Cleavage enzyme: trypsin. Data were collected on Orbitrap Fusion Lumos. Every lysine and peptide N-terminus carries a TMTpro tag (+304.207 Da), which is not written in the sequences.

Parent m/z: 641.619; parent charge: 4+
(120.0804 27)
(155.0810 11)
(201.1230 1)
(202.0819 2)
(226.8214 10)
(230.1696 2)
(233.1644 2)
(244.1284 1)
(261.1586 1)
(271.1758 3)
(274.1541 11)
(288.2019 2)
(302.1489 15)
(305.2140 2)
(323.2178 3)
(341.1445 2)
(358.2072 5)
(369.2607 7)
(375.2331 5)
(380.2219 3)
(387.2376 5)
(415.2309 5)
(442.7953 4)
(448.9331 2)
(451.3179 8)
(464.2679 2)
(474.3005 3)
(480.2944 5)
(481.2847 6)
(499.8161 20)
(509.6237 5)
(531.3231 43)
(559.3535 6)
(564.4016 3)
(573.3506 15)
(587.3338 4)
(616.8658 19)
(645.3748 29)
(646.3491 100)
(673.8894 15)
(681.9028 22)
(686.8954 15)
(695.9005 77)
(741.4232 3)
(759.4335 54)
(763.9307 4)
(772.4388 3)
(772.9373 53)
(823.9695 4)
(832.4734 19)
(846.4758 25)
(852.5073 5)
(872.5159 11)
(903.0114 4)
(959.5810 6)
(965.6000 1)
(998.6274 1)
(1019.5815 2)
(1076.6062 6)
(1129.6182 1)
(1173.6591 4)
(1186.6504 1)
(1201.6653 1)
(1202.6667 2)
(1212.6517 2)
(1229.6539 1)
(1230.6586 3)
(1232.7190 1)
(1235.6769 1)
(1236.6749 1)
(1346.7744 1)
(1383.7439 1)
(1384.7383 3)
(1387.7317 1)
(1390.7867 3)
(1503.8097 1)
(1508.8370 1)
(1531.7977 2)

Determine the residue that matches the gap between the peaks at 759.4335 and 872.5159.
The gap comes to 113.0824. The residue that fits is leucine or isoleucine (L/I), residue mass 113.0841.

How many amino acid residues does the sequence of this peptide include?
18 residues in total.

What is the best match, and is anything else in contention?
1. KFNFSGTPGFLIN[+0.9840]GVSLR	almost certain

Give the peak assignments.
288.2019 (y2), 375.2331 (y3), 474.3005 (y4), 531.3231 (y5), 646.3491 (y6), 759.4335 (y7), 380.2219 (y7++), 872.5159 (y8), 1019.5815 (y9), 1076.6062 (y10), 1173.6591 (y11), 587.3338 (y11++), 369.2607 (b1++), 442.7953 (b2++), 998.6274 (b3), 499.8161 (b3++), 573.3506 (b4++), 1232.7190 (b5), 616.8658 (b5++), 645.3748 (b6++), 1390.7867 (b7), 695.9005 (b7++), 772.9373 (b9++), 846.4758 (b10++), 903.0114 (b11++), 271.1758 (y2-NH3), 358.2072 (y3-NH3), 741.4232 (y7-H2O), 686.8954 (b7-H2O++), 763.9307 (b9-H2O++), 1129.6182 (b16-H2O++), 1186.6504 (b17-NH3++), 155.0810 (int(PG)), 201.1230 (int(SL)), 233.1644 (int(FL-CO)), 244.1284 (int(GVS)), 261.1586 (int(FL)), 302.1489 (int(PGF)), 415.2309 (int(PGFL)), 120.0804 (imm(F)), 305.2140 (intact tag)

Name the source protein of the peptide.
Disulfide interchange protein (Bd0789, Q6MPQ8), residues 223 to 240.